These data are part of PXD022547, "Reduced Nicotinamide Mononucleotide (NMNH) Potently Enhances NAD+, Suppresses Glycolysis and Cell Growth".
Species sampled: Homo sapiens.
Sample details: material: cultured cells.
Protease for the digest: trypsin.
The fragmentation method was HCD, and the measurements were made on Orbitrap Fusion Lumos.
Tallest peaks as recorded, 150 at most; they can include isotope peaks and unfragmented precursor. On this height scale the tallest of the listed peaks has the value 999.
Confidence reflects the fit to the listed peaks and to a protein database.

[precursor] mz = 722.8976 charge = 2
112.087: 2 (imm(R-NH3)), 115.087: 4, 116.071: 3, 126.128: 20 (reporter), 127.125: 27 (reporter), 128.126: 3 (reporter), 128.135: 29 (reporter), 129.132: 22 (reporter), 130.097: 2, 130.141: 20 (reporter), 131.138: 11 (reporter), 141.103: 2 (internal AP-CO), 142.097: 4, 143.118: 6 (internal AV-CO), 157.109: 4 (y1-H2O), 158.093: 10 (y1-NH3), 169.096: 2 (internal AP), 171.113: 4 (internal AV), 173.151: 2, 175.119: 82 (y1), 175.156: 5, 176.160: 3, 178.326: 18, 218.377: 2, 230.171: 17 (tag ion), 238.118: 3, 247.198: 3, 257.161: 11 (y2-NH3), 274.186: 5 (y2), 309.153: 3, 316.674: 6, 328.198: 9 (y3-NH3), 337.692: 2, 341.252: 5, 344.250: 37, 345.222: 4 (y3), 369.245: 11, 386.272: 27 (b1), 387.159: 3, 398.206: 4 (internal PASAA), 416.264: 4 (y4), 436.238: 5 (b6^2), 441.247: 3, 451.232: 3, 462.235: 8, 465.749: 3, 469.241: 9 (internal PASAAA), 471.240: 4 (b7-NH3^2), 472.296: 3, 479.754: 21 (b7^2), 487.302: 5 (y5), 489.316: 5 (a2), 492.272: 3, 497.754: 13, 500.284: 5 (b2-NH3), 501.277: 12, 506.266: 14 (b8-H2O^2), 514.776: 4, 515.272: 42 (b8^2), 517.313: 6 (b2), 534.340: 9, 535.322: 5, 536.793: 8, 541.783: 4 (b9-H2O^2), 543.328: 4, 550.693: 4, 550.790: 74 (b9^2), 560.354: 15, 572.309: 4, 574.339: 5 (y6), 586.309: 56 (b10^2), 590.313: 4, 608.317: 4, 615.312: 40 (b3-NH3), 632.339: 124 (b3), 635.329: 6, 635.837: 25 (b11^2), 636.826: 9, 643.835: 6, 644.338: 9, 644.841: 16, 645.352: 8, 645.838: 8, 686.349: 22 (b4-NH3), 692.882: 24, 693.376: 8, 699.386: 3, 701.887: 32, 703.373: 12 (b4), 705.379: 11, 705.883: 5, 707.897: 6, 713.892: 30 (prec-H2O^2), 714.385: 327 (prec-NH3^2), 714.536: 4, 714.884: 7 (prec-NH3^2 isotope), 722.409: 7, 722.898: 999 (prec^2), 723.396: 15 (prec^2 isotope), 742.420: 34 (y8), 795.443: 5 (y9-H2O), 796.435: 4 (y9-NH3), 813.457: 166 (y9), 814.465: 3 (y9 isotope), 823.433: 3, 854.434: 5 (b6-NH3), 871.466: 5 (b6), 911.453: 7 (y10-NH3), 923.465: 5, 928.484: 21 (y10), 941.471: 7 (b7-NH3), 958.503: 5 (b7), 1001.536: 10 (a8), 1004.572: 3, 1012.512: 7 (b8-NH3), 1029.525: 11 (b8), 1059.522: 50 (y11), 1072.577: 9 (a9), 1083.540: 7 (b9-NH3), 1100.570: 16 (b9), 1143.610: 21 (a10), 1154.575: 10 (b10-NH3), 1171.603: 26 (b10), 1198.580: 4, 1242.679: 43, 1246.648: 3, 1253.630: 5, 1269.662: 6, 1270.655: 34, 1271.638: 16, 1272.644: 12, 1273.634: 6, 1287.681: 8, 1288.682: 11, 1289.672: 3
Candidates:
- [TMT6plex]-RMDAPASAAAVR 0.99
Monoisotopic mass: 1443.7819 Da
Share of listed intensity explained: 83%
Bonds covered: 10 of 11
From protein: Aflatoxin B1 aldehyde reductase member 2 (AKR7A2, O43488)
Residues: 50-61
Observed mass: 1443.781 Da